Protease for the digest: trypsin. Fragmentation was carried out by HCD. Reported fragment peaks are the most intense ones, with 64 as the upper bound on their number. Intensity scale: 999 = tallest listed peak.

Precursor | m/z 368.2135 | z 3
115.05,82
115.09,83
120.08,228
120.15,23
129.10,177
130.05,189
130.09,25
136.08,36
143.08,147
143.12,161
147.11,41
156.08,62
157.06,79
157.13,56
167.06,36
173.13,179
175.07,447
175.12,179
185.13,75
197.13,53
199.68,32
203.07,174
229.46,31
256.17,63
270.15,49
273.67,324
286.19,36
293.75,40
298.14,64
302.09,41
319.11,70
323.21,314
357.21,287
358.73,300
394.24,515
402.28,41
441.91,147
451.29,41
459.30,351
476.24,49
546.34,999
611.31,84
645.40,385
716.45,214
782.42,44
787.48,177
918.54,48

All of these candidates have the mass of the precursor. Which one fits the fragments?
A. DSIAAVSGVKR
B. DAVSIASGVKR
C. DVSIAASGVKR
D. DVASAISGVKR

Final answer: A, DSIAAVSGVKR.

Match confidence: 99%
Fragment ions: 115.09: internal-AA-CO; 143.08: internal-AA; 157.13: internal-IA-CO; 175.07: a2; 175.12: y1; 185.13: internal-IA; 203.07: b2; 256.17: internal-IAA; 273.67: y5^2; 286.19: y2-NH3; 298.14: b3-H2O; 323.21: y6^2; 358.73: y7^2; 394.24: y8^2; 402.28: y3; 459.30: y4; 546.34: y5; 645.40: y6; 716.45: y7; 787.48: y8